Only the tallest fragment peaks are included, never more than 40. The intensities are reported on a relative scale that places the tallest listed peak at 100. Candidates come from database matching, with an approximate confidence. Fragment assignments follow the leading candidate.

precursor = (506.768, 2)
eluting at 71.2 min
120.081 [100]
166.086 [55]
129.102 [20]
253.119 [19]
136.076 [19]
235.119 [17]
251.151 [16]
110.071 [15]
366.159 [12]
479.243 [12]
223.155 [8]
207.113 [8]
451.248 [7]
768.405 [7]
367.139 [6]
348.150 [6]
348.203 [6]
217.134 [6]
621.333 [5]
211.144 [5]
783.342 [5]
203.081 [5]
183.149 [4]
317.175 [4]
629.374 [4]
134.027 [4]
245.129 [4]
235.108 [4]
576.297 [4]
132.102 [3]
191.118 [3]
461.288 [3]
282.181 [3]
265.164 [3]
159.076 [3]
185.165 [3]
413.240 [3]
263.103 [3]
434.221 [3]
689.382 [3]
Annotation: 166.086 y1 +F, 253.119 y2 +S, 366.159 b3 +MPH, 479.243 b4 +L, 576.297 b5 +P, 689.382 b6 +L, 235.108 y2-H2O, 348.150 b3-H2O, 451.248 a4, 159.076 int AS, 183.149 int LP-CO, 211.144 int LP, 223.155 int HL-CO, 235.119 int PH, 251.151 int HL, 282.181 int PLA, 348.203 int PHL, 461.288 int HLPL, 629.374 int PHLPLA, 110.071 imm H, 120.081 imm F
Ranking:
1. MPHLPLASF, confident, 99%
Elemental formula: C48H73N11O11S
Monoisotopic mass: 1011.5212 Da
Explained intensity: 73%
Backbone bonds with an ion: 6 of 8
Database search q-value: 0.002
From protein: Valine--tRNA ligase, mitochondrial (VARS2, Q5ST30)
Residues: 1-9

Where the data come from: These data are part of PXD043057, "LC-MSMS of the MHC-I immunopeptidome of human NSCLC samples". The origin of the sample is Homo sapiens. Undigested sample; no protease applied. The instrument used was orbitrap.